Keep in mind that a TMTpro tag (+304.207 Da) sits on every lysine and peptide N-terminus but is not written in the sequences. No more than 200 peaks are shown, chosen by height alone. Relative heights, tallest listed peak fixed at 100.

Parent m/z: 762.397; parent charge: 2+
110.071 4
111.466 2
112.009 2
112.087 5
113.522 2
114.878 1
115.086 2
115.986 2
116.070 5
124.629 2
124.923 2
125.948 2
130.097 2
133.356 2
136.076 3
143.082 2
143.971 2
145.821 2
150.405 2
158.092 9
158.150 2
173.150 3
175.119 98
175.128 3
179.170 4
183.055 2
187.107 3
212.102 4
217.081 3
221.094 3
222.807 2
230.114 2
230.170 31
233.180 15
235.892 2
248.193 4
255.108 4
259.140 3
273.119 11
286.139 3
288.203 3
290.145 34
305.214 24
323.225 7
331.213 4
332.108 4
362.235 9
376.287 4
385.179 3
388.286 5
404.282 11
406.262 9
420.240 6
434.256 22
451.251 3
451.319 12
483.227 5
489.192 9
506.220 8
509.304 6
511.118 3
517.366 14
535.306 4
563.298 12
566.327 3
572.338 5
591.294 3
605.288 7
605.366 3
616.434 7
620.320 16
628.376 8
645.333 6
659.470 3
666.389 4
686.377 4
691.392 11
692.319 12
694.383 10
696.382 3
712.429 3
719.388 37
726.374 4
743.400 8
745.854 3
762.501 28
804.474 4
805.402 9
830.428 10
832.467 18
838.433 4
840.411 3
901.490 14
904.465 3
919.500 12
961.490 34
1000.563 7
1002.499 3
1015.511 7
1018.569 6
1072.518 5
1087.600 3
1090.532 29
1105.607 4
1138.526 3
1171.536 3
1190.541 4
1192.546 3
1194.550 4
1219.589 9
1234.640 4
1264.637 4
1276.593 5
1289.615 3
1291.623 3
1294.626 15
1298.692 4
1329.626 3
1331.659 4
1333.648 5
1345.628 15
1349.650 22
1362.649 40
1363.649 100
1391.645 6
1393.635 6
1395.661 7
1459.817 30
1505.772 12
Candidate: EEGVISVSEDR, 0.99
Modifications: only the fixed ones
Formula: C57[13C]7H107N15[15N]2O25
Theoretical neutral mass: 1522.7800 Da
Explained intensity: 43%
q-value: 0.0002
Protein match: WD repeat and FYVE domain-containing protein 2 (Wdfy2, Q8BUB4)
Protein positions: 36-46
Species: Mus musculus
Fragment ions:
112.087 imm. R-NH3
158.092 y1-NH3
175.119 y1
187.107 internal SV
217.081 internal SE
273.119 y2-NH3
286.139 internal EGV
290.145 y2
305.214 cleaved tag
332.108 internal SED
406.262 a1
434.256 b1
489.192 y4-NH3
506.220 y4
535.306 a2
563.298 b2
605.288 y5
620.320 b3
691.392 a4
692.319 y6
719.388 b4
804.474 a5
805.402 y7
832.467 b5
901.490 b6-H2O
904.465 y8
919.500 b6
961.490 y9
1000.563 b7-H2O
1018.569 b7
1072.518 y10-H2O
1087.600 b8-H2O
1090.532 y10
1105.607 b8
1234.640 b9
1331.659 b10-H2O

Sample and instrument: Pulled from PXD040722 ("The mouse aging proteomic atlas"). Species sampled: Mus musculus. Protein cleavage by trypsin. Note that the instrument was Orbitrap Fusion Lumos.